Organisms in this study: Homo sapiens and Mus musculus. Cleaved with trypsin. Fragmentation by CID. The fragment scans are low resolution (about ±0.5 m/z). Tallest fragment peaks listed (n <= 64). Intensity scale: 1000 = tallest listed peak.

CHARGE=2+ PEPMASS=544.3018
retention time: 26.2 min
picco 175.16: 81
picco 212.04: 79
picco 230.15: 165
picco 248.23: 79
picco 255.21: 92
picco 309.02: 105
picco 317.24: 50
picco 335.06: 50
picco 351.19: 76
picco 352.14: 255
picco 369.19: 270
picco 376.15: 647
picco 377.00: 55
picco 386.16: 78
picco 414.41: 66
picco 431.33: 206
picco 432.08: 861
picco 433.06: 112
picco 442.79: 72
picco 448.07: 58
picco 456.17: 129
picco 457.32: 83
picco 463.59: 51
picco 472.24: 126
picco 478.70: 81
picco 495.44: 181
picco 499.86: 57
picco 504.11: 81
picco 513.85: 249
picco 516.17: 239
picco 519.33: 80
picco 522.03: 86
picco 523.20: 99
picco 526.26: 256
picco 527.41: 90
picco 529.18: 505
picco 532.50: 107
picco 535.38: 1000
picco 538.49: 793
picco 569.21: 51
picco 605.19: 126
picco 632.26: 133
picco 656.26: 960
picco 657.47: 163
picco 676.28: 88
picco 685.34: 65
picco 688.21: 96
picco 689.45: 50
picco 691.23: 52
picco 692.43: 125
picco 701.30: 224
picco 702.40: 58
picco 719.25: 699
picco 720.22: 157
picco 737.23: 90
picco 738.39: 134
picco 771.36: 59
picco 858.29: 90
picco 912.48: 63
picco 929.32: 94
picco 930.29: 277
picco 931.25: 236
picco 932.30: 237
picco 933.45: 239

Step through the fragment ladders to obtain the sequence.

The 2+ precursor ion, m/z 544.3018, has neutral mass 1086.589 Da.

Reading from the C-terminal end, the y series starts at water plus a proton (19.018):
y1 175.16: +156.14 = R
y3 369.19: +194.03 = a gap that could be G + H, or P + P
y4 456.17: +86.98 = S
y5 569.21: +113.04 = L/I
y6 656.26: +87.05 = S
y7 771.36: +115.10 = D
Step from the final y ion to the whole peptide (MH+): 316.24 = S with the terminal +229.16

b series, read from the N-terminus, beginning at a proton (1.007):
b1 317.24: +316.23 = S with the terminal +229.16
b2 432.08: +114.84 = D
b4 632.26: +200.18 = a gap that could be A + E, or L/I + S, or T + V
b5 719.25: +86.99 = S
What is left from the last b ion to MH+ less water: 350.34 = an open gap

Together the steps give (+229.16)-SDSLS<194.03>R, with each open stretch written as its mass. L is written for L/I.

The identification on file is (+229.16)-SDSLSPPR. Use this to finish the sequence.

PP accounts for the 194.03 gap (calc. 194.106).
Peptide mass: 1086.587 Da (calculated).

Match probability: 0.99
Annotated peaks:
175.16: y1
317.24: b1
351.19: y3-H2O
352.14: y3-NH3
369.19: y3
386.16: y7(2+)
432.08: b2
433.06: b2 M+1
456.17: y4
535.38: parent-H2O(2+)
569.21: y5
632.26: b4
656.26: y6
691.23: a5
701.30: b5-H2O
702.40: b5-H2O M+1
719.25: b5
720.22: b5 M+1
771.36: y7